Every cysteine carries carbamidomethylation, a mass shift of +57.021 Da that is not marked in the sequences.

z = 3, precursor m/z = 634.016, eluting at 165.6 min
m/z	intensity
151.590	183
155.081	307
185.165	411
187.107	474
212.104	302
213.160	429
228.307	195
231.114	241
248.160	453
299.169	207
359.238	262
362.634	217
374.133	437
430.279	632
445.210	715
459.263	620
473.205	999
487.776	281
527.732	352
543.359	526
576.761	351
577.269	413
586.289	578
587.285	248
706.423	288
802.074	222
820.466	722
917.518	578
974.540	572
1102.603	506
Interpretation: (-17.03)-QFDVLVIGAGPGGYIAAIR (secure)
Modified residues: cyclisation to pyroglutamate on the N-terminus
Molecular formula: C89H138N22O24
Calculated mass: 1899.0254 Da
Organism: Cupriavidus metallidurans
Neutral mass: 1899.026 Da
Stretches of unproven order: Q1-D3, V6-I7, G8-A9, A17-R19
Explained peaks:
359.238,y3 +AIR
430.279,y4 +A
543.359,y5 +I
706.423,y6 +Y
820.466,y8 +GG
917.518,y9 +P
459.263,y9 2+
974.540,y10 +G
487.776,y10 2+
1102.603,y12 +GA
374.133,b3 +(-17.03)-QFD
473.205,b4 +V
586.289,b5 +L
231.114,a2
445.210,a4
155.081,int GP
185.165,int VL-CO
212.104,int GPG
213.160,int VL
299.169,int IGAG

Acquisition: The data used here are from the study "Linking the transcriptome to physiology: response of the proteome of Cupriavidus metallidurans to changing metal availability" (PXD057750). Organism of origin: Cupriavidus metallidurans CH34. Ultrasonication, ultracentrifugation into soluble and membrane fractions, SP3 digestion with trypsin/Lys-C, C18 cleanup; 180 min nanoLC gradient, Orbitrap Exploris 480 with FAIMS, label-free. Experimental condition: medium: Tris-buffered mineral salt medium with sodium gluconate. Protease used: trypsin. Spectra were recorded on Orbitrap Exploris 480 using HCD fragmentation.